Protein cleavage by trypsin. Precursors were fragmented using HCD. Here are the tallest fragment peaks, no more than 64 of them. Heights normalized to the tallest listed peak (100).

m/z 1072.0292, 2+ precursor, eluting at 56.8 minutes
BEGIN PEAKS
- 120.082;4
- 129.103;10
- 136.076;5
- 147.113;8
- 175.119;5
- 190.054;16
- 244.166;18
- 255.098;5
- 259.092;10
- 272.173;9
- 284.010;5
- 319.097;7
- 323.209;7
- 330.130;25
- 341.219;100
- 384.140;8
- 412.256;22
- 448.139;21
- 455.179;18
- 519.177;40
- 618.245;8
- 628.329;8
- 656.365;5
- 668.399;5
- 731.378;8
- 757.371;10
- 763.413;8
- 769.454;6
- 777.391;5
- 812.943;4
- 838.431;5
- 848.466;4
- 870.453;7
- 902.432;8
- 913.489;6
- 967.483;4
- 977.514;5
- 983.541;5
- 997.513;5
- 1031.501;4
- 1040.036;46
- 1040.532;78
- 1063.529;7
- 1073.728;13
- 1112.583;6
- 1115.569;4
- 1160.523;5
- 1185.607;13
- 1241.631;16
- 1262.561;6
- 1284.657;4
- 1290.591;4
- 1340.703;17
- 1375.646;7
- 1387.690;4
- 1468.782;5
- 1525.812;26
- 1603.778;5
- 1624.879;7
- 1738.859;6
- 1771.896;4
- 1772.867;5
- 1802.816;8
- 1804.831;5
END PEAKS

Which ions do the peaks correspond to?
y1 +K 147.11
y2 +P 244.17
y3 +P 341.22
y4 +A 412.26
y6 +SE 628.33
y7 +E 757.37
y8 +I 870.45
y9 +L 983.54
y10 +E 1112.58
y11 +E 1241.63
y12 +V 1340.70
y13 +K 1468.78
y14 +G 1525.81
y14^2 763.41
y15 +V 1624.88
y15^2 812.94
y16^2 +A 848.47
y18^2 +EE 977.51
b1 +(+42.01)-M(+15.99) 190.05
b2 +E 319.10
b3 +E 448.14
b4 +A 519.18
b5 +V 618.25
b8 +GKV 902.43
b10 +EE 1160.52
y1-H2O 129.10
y3-H2O 323.21
b2-CH4SO 255.10
b3-CH4SO 384.14
b4-CH4SO 455.18
b8-CH4SO 838.43
parent-CH4SO^2 1040.04
int(EE) 259.09
int(EEA) 330.13
parent-CH4SO^2 13C 1040.53

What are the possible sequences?
* (+42.01)-M(+15.99)EEAVGKVEELIESEAPPK (very strong, 99%)

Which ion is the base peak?
The peak at m/z 341.219 belongs to y3, i.e. the last 3 residues (PPK), charge 1+.

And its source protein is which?
Protein ARK2N (ARK2N, Q96B23), residues 3 to 21.